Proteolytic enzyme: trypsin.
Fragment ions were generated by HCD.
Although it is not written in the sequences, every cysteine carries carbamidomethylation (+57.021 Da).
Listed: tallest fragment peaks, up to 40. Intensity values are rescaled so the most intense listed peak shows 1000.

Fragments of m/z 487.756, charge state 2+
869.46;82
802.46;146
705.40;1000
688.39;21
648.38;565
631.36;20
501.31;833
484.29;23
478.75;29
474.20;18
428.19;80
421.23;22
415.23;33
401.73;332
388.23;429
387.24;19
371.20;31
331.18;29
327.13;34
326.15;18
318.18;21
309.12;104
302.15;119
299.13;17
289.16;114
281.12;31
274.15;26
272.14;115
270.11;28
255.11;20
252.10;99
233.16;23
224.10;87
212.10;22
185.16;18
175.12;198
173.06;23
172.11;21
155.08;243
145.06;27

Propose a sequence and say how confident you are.
DGPGFLVNR
Probability: 0.99

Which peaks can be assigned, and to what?
y6 (705.40), y4 (501.31), y5 (648.38), y3 (388.23), y7^2 (401.73), GP internal (155.08), y1 (175.12), y7 (802.46), PGF internal (302.15), y2-17 (272.14), y2 (289.16), b4-18 (309.12), b3-18 (252.10), b4 (327.13), PGFL internal (415.23), y3-17 (371.20), parent-18^2 (478.75), b3 (270.11), a2 (145.06), b2 (173.06), y4-17 (484.29), GPG internal (212.10), GFL internal (318.18), y5-17 (631.36), b5 (474.20), a4 (299.13)

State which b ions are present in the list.
b2, b3, b4 and b5.

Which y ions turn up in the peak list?
y1, y2, y3, y4, y5, y6 and y7.

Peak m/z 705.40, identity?
At m/z 705.40 the ion is y6, which denotes the last 6 residues (GFLVNR), charge 1+.

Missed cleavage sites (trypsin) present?
No site was missed.